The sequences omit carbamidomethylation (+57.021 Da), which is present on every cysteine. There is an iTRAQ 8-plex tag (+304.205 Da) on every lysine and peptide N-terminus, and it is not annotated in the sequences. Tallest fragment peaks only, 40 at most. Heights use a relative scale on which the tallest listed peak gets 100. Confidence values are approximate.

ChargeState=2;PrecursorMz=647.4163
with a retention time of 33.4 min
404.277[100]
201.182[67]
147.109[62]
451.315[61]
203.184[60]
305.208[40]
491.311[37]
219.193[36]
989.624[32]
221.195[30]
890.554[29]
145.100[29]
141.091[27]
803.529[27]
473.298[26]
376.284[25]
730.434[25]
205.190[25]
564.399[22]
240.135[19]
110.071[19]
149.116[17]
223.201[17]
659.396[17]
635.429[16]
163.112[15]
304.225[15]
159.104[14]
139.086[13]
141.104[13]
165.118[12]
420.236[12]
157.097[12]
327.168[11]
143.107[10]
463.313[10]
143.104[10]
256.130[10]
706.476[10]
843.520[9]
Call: VSPAAIK
Match confidence: 65%
Alternatives: VSPAALK 35%
Observed mass: 1292.818 Da
Peaks accounted for for the leading candidate:
404.277[100] [b1+]
201.182[67] [none]
147.109[62] [none]
451.315[61] [y1+]
203.184[60] [none]
305.208[40] [intact tag]
491.311[37] [b2+]
219.193[36] [none]
989.624[32] [none]
221.195[30] [none]
890.554[29] [y6+]
145.100[29] [none]
141.091[27] [none]
803.529[27] [y5+]
473.298[26] [b2-H2O+]
376.284[25] [a1+]
730.434[25] [b5+]
205.190[25] [none]
564.399[22] [y2+]
240.135[19] [int. PAA]
110.071[19] [none]
149.116[17] [none]
223.201[17] [none]
659.396[17] [b4+]
635.429[16] [y3+]
163.112[15] [none]
304.225[15] [none]
159.104[14] [none]
139.086[13] [none]
141.104[13] [none]
165.118[12] [none]
420.236[12] [none]
157.097[12] [none]
327.168[11] [none]
143.107[10] [none]
463.313[10] [a2+]
143.104[10] [none]
256.130[10] [none]
706.476[10] [y4+]
843.520[9] [b6+]

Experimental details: Species of origin: Capra hircus. Proteins were proteolysed with trypsin. Note that the instrument was Q Exactive HF.